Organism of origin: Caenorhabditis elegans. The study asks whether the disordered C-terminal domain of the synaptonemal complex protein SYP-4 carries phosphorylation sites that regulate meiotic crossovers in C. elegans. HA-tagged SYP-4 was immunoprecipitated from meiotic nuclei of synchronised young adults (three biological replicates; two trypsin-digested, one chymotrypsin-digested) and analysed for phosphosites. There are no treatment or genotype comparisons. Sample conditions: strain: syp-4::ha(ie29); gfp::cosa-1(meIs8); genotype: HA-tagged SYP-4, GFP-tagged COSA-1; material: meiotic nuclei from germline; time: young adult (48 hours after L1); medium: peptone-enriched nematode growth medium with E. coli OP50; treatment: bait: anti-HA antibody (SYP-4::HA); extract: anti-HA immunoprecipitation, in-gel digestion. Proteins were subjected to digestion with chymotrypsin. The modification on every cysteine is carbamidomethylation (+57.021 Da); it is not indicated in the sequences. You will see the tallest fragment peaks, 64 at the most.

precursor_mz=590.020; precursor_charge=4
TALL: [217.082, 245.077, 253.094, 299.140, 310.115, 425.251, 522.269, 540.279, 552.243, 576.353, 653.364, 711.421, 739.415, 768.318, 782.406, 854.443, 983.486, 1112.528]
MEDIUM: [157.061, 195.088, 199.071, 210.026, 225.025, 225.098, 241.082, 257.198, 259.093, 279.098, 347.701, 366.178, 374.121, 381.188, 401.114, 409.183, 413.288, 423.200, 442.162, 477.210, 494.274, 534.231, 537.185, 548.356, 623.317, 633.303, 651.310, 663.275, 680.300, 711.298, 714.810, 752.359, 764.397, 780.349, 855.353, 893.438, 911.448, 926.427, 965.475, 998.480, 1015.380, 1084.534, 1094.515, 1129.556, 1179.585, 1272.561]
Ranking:
* KKGVYYDEECSSEELDHGVL | very high, 99%
Modifications: only the fixed ones | Calculated mass: 2356.0529 Da | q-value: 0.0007 | From protein: Cathepsin L-like (cpl-1, O45734) | Residues the ladder does not order: G3-V4, H17-L20
Peak labels: b9 1112.528 | b8 983.486 | b7 854.443 | int(DE) 245.077 | y7 782.406 | y4 425.251 | b5 576.353 | int(SE) 217.082 | y6 653.364 | b6 739.415 | int(DH) 253.094 | y5-18 522.269 | int(DHG) 310.115 | a6 711.421 | y5 540.279 | int(YD) 279.098 | y8 911.448 | int(EE-18) 241.082 | int(LDHG) 423.200 | b10 1272.561 | y8-18 893.438 | int(EE) 259.093 | b2 257.198 | int(DHGV) 409.183 | int(DEE) 374.121 | a5 548.356 | int(SE-18) 199.071 | b4 413.288 | y7-18 764.397 | int(HG) 195.088 | a9 1084.534 | b11^2+ 680.300 | b8-18 965.475 | y9 998.480 | int(YDEE) 537.185 | int(YYD) 442.162 | int(DH-28) 225.098 | int(LDH) 366.178 | b9-18 1094.515 | b12-18^2+ 714.810